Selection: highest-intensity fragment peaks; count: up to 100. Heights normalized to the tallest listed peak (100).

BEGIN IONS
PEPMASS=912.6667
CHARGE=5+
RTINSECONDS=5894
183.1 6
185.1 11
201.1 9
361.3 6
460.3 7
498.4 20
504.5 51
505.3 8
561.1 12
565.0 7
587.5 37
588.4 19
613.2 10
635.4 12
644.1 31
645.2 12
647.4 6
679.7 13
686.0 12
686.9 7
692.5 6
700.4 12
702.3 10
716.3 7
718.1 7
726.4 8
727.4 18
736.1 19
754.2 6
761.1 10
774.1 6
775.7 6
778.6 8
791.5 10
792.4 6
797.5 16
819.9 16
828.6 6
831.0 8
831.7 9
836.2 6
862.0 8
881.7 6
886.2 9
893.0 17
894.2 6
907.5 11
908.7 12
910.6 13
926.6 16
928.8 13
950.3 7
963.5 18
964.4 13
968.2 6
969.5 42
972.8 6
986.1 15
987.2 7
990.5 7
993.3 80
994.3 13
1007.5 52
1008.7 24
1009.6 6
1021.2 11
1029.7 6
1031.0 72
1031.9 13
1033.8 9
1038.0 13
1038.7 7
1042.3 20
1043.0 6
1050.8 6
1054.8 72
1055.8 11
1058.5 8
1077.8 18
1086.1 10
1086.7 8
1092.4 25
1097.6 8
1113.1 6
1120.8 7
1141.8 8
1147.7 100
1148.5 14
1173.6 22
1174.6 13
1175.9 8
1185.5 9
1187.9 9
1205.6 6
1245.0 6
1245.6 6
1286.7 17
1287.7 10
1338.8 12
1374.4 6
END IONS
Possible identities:
1. IADRMEDNLDLIALAETWDNGKPIRETTAADIPLAIDHWR (almost certain)
Modifications: none; Formula: C200H316N56O64S; Error: +1.2 ppm; Share of listed intensity explained: 40%; Cleavages seen: 18 of 39; Protein match: Aldehyde dehydrogenase (aldA, A0A1S1P1Q5)
Assigned peaks:
  185.1 b2
  361.3 y2
  498.4 y3
  504.5 y8++
  587.5 b10++ or b5
  613.2 y4
  644.1 b11++
  700.4 b12++
  716.3 b6
  726.4 y5
  736.1 b13++
  797.5 y6
  910.6 y7
  969.5 y25+++
  993.3 y26+++
  1007.5 y8
  1008.7 y8 iso1
  1031.0 y27+++
  1058.5 b9
  1120.8 y9
  1173.6 b10
  1174.6 b10 iso1
  1187.9 y21++
  1286.7 b11
  1287.7 b11 iso1

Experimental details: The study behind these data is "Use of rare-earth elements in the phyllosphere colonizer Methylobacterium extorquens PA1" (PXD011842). organism=Methylorubrum extorquens PA1. Sample details: strain: PA1; material: bacterial cells. Proteins were subjected to digestion with trypsin. The peptide ions were fragmented by HCD; the mass spectrometer was Orbitrap Fusion. Fragment masses are of low resolution, good to about 0.5 m/z.